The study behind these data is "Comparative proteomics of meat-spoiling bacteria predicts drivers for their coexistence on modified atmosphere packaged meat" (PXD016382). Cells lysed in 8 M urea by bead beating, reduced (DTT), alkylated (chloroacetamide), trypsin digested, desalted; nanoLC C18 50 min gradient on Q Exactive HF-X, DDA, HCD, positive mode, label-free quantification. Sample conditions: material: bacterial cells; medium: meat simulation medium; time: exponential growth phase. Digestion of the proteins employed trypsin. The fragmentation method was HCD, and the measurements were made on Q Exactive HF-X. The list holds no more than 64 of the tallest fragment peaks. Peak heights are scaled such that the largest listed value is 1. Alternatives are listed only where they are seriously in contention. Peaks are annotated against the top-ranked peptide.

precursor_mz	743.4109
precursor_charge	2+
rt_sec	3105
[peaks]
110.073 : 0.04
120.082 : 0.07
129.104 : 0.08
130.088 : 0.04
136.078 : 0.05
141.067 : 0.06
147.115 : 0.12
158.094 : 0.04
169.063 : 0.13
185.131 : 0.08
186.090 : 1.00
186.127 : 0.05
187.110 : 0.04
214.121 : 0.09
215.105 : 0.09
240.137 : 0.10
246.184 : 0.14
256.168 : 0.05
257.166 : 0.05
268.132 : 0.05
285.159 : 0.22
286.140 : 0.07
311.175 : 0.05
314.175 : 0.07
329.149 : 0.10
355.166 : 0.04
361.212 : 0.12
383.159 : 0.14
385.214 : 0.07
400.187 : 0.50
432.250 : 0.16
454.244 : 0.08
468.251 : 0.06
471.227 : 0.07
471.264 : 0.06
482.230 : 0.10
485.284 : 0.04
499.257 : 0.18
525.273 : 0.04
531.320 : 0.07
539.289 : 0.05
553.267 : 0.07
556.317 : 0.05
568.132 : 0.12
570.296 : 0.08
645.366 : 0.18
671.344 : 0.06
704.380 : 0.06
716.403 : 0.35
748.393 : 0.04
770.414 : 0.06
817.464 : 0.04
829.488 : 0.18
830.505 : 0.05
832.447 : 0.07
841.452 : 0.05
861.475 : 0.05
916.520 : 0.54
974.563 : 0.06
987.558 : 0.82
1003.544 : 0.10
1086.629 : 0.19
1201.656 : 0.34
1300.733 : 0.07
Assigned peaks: 147.115 y1, 246.184 y2, 361.212 y3, 432.250 y4, 531.320 y5, 645.366 y6, 716.403 y7, 829.488 y8, 916.520 y9, 987.558 y10, 1086.629 y11, 1201.656 y12, 1300.733 y13, 186.090 b2, 285.159 b3, 400.187 b4, 499.257 b5, 570.296 b6, 770.414 b8, 841.452 b9, 129.104 y1-H2O, 130.088 y1-NH3, 169.063 b2-NH3, 268.132 b3-NH3, 383.159 b4-NH3, 482.230 b5-NH3, 553.267 b6-NH3, 158.094 a2, 257.166 a3, 471.264 a5, 185.131 internal LA, 186.127 internal NV-CO, 187.110 internal VD-CO, 214.121 internal NV, 215.105 internal VD, 314.175 internal VDV, 329.149 internal NVD, 385.214 internal VDVA
Rank 1: ANVDVASLANVADVK
Probability correct: 99%
Calculated mass: 1484.7835 Da | Error: +16.0 ppm | Explained intensity: 81% | Backbone bonds with an ion: 13 of 14 | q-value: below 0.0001 | Observed mass: 1484.807 Da | Stretches of unproven order: A1-N2